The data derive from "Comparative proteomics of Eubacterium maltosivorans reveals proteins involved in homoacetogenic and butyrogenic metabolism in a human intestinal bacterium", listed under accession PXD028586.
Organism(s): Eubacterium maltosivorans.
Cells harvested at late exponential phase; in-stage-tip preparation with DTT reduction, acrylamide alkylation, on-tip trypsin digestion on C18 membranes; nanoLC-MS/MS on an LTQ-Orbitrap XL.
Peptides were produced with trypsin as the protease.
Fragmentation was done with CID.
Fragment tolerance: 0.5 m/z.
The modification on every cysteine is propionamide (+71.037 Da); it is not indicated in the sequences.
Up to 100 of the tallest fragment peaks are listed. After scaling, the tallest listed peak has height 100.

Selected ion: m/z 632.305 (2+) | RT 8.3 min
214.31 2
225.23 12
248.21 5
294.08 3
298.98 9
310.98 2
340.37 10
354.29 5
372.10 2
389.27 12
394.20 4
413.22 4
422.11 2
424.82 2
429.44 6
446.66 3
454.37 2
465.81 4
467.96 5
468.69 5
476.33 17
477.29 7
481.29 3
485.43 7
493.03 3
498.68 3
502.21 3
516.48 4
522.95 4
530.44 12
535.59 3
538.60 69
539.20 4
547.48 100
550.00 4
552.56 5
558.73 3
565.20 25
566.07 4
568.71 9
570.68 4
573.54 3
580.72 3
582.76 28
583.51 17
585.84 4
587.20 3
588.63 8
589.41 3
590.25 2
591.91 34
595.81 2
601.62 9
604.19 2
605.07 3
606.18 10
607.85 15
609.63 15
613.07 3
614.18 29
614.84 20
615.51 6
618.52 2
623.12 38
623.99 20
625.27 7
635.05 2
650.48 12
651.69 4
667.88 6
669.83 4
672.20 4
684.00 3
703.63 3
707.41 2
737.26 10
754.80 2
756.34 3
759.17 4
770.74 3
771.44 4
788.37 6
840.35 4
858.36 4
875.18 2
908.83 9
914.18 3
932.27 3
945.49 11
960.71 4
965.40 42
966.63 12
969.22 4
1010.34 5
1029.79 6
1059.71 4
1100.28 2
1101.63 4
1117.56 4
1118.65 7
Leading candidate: VAQGGNNFSGGQK
ID confidence: confident
Mods: none
Monoisotopic mass: 1262.6004 Da
Backbone bonds with an ion: 9 of 12
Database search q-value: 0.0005
Neutral mass: 1262.595 Da
Order not shown by the fragments: N7-F8, G11-Q12
Peak labels: 547.48 = y11++, 965.40 = y10+, 582.76 = y12++, 476.33 = y5+, 389.27 = y4+, 606.18 = y6-NH3+, 737.26 = y7+, 298.98 = b3+, 477.29 = y5+ M+1, 788.37 = b8+, 413.22 = b5+, 1117.56 = b12+, 858.36 = b9-NH3+, 932.27 = b10+, 372.10 = y4-NH3+